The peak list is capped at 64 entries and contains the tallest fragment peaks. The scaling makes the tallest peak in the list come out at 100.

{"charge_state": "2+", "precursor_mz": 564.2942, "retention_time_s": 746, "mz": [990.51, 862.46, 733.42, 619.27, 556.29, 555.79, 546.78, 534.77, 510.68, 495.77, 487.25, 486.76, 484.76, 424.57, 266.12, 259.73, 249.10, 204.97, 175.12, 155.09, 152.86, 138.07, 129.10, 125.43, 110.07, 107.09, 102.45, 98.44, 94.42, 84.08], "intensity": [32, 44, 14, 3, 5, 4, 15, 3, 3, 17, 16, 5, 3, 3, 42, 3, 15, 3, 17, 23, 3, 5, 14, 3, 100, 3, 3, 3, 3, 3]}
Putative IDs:
  HQESLKTER (confidence 99%)
Modified residues: none; Theoretical neutral mass: 1126.5731 Da; Error: +0.7 ppm; Backbone bonds with an ion: 4 of 8; Order not fixed by the main ion series: S4-E8
Labelled peaks: 110.07 [Imm-H], 862.46 [y7], 266.12 [b2], 990.51 [y8], 175.12 [y1], 495.77 [y8++], 487.25 [y8-NH3++], 249.10 [b2-NH3], 733.42 [y6], 486.76 [y8-H2O++], 84.08 [Imm-K-NH3]

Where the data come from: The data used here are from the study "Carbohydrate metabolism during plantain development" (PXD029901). The sample is from Musa AAB Group. Sample conditions: material: fruit pulp; extract: phenol extraction, ammonium acetate precipitation, tryptic digest. Enzyme used for proteolysis: trypsin. MS used: Q Exactive.